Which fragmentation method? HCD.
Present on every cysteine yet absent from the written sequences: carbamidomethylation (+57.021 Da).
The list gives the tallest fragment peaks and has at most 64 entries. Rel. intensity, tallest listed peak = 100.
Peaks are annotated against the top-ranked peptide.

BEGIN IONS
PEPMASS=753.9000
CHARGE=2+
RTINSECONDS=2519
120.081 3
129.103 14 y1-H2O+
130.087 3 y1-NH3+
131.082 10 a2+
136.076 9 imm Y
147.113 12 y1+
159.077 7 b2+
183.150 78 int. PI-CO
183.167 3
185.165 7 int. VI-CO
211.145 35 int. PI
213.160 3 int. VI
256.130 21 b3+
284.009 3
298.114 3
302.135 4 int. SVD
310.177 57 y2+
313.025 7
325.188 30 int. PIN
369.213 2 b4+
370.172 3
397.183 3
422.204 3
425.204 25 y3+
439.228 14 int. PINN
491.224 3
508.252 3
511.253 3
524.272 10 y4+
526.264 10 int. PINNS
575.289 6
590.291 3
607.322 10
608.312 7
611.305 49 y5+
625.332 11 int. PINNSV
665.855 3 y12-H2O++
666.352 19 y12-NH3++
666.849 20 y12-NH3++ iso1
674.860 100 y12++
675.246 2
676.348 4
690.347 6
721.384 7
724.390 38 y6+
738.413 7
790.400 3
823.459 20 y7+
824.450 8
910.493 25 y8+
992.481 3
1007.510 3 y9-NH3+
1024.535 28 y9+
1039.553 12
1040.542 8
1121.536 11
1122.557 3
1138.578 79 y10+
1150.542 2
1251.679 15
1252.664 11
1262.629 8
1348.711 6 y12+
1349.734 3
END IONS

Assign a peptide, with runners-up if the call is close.
- SAPINNSVISVDYK (prob. 0.90)

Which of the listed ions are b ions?
b2, b3 and b4.